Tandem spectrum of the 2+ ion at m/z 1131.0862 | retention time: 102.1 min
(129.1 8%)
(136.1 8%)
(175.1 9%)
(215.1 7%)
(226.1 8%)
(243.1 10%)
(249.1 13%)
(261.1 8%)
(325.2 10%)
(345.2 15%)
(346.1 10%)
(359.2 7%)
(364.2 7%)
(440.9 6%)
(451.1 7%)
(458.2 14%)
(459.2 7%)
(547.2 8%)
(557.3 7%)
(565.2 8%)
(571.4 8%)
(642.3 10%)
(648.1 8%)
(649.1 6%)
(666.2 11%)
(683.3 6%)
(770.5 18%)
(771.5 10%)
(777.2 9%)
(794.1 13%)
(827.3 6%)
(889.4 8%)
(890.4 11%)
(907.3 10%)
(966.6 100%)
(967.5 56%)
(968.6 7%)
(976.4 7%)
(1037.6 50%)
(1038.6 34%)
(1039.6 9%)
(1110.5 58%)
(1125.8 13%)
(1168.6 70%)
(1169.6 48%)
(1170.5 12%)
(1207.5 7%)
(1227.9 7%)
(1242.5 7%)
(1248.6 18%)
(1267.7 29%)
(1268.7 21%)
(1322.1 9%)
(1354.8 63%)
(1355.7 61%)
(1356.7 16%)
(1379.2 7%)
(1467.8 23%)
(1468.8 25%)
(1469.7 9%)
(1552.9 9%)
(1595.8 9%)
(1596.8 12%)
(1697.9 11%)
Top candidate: M[Oxidation]TDSNTQLSVMAPVGAALLGLR (secure, 99%)
Matched intensity: 71%
Bonds covered: 17 of 21
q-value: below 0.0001
Peak annotations: 175.1 y1, 249.1 b2, 345.2 y3, 364.2 b3, 451.1 b4, 458.2 y4, 547.2 b5-H2O, 565.2 b5, 571.4 y5, 642.3 y6, 648.1 b6-H2O, 666.2 b6, 770.5 y8, 771.5 y8 isotope, 777.2 b7-NH3, 794.1 b7, 889.4 b8-H2O, 890.4 b8-NH3, 907.3 b8, 966.6 y10, 967.5 y10 isotope, 976.4 b9-H2O, 1037.6 y11, 1038.6 y11 isotope, 1168.6 y12, 1169.6 y12 isotope, 1207.5 b11-NH3, 1267.7 y13, 1268.7 y13 isotope, 1354.8 y14, 1355.7 y14 isotope, 1467.8 y15, 1468.8 y15 isotope, 1595.8 y16

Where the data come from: Peptides were generated by digestion with trypsin. Mass spectrometer: Orbitrap Fusion. Fragmentation method: HCD. Low-resolution MS/MS; allow 0.5 m/z on fragment masses.